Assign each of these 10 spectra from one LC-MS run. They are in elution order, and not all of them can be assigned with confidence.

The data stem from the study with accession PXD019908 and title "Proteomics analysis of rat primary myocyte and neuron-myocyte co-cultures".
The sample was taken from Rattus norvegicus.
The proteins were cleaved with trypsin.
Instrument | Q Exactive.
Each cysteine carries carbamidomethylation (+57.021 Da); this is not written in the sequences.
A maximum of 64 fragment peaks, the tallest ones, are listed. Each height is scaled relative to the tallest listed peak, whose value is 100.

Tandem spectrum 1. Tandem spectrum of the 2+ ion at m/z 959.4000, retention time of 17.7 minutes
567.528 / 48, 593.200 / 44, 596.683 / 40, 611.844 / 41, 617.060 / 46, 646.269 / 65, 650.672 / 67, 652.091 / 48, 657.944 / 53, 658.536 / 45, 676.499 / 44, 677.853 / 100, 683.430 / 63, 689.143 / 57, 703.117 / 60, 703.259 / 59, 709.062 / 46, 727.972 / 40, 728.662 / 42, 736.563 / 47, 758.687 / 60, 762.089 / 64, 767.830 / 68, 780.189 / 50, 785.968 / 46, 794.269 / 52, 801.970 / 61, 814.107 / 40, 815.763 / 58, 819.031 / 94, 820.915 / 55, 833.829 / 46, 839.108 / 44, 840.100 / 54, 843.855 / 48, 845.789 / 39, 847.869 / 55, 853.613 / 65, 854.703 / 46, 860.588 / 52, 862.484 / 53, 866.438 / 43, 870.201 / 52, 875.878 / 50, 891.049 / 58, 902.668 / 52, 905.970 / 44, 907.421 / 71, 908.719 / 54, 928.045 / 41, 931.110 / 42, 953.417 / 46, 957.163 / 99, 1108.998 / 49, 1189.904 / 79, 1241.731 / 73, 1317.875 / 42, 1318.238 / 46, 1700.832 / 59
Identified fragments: no ion series assigned
Candidate: no peptide assigned
Measured neutral mass: 1916.785 Da

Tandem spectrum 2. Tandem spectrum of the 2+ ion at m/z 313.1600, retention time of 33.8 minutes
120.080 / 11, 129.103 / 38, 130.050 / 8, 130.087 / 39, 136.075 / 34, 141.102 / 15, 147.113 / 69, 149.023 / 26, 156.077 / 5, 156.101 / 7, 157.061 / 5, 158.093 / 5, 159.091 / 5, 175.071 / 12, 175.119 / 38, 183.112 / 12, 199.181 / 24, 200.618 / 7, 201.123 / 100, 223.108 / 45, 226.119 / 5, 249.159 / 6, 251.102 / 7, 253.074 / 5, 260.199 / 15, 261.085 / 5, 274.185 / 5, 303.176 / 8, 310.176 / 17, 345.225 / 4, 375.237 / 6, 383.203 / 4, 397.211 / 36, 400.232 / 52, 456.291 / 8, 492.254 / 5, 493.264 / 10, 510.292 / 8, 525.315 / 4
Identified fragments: no ion series assigned
Candidate: no confident match
Measured neutral mass: 624.305 Da

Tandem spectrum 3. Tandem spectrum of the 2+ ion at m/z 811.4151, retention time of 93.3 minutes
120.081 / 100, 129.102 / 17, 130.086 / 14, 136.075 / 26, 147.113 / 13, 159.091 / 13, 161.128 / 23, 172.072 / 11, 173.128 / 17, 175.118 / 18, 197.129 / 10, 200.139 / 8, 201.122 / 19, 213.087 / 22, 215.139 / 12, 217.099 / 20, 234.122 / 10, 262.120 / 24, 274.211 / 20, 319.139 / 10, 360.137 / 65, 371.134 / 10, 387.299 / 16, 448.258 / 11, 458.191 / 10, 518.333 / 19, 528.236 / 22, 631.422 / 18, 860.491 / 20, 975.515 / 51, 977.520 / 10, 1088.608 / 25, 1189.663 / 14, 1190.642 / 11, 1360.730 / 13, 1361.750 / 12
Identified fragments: no ion series assigned
Candidate: no confident match
Measured neutral mass: 1620.816 Da

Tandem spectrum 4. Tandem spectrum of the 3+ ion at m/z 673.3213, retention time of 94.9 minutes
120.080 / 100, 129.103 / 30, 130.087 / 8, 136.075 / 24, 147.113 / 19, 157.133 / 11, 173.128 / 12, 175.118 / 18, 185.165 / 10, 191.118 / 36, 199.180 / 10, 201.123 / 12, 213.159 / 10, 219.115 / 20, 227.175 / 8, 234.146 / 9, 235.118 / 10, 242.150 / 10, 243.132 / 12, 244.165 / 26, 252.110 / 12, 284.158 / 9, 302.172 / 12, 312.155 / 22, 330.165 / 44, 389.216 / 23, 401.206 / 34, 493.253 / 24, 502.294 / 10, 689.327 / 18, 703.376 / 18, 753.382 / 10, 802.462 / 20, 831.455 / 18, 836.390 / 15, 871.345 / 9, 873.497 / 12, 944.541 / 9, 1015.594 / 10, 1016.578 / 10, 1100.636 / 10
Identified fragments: no ion series assigned
Candidate: no peptide assigned
Measured neutral mass: 2016.942 Da

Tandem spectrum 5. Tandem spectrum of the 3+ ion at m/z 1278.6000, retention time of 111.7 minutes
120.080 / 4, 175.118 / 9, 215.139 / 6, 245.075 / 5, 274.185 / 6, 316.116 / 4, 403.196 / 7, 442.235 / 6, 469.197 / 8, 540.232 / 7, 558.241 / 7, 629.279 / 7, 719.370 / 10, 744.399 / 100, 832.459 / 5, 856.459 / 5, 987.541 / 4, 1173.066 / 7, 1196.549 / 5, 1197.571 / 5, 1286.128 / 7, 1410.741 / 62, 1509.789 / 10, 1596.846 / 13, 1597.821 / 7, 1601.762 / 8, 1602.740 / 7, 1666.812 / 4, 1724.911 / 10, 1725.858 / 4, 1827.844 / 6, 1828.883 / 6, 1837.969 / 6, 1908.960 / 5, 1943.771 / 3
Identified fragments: no ion series assigned
Candidate: no peptide assigned
Measured neutral mass: 3832.778 Da

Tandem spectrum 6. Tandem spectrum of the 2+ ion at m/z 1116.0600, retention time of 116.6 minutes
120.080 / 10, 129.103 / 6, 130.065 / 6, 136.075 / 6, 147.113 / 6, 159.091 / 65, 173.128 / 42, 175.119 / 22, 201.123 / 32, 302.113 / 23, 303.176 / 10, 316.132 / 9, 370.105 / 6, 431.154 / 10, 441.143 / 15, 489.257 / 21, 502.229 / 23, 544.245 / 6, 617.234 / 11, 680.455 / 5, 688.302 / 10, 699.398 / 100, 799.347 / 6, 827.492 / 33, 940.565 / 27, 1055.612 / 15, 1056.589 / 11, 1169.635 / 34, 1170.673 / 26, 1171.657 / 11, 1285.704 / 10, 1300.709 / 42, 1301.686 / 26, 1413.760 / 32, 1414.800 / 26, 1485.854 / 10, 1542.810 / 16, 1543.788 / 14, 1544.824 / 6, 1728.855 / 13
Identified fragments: no ion series assigned
Candidate: no reliable match
Measured neutral mass: 2230.105 Da

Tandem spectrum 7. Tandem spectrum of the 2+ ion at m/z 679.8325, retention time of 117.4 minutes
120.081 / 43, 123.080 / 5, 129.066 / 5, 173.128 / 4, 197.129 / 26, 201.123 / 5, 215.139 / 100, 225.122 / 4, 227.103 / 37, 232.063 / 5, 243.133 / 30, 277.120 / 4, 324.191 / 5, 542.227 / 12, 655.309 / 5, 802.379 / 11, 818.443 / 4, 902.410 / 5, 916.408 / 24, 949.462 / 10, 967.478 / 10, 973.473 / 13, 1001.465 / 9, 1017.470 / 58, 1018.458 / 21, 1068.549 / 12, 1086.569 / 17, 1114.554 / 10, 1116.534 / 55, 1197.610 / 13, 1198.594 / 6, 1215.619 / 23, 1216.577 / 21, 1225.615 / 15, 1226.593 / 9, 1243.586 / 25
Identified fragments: no ion series assigned
Candidate: unassigned
Measured neutral mass: 1357.650 Da

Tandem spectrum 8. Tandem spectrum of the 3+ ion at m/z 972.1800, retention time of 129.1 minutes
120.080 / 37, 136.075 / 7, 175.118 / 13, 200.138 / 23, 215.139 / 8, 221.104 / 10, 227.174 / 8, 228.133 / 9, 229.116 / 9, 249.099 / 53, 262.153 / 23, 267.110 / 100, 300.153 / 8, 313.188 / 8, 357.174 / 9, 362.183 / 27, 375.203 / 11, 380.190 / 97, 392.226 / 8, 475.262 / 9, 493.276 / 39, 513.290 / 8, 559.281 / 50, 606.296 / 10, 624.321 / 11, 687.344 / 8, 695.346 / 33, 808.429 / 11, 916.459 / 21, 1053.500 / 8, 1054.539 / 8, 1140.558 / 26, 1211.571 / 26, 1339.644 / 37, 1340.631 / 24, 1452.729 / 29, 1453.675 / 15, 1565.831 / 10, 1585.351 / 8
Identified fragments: no ion series assigned
Candidate: none found
Measured neutral mass: 2913.518 Da

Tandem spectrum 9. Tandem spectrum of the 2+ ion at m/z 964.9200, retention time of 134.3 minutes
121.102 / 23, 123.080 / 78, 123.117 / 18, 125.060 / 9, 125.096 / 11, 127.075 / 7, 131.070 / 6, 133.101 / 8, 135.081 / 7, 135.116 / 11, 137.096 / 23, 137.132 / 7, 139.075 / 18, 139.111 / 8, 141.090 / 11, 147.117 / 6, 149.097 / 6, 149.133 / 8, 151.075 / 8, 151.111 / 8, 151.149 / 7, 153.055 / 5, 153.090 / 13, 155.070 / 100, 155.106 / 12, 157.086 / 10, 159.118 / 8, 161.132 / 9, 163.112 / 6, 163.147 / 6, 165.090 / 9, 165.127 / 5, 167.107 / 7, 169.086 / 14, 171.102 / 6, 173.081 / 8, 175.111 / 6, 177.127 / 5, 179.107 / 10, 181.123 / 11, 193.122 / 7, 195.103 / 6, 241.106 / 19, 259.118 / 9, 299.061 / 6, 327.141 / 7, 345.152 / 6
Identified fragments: no ion series assigned
Candidate: not identified
Measured neutral mass: 1927.825 Da

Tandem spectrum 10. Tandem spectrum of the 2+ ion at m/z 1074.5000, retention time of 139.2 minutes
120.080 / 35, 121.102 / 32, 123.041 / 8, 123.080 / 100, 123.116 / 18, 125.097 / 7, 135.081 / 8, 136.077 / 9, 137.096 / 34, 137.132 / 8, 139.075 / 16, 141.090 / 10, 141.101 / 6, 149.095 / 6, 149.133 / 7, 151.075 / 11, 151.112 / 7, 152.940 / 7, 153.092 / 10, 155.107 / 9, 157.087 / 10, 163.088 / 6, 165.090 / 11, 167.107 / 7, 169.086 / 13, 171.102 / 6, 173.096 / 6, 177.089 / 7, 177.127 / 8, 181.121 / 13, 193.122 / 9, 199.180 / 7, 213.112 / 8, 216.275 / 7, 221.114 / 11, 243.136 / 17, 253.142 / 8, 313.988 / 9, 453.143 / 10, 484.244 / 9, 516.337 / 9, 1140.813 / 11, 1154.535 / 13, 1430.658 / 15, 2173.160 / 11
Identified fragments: no ion series assigned
Candidate: no reliable match
Measured neutral mass: 2146.985 Da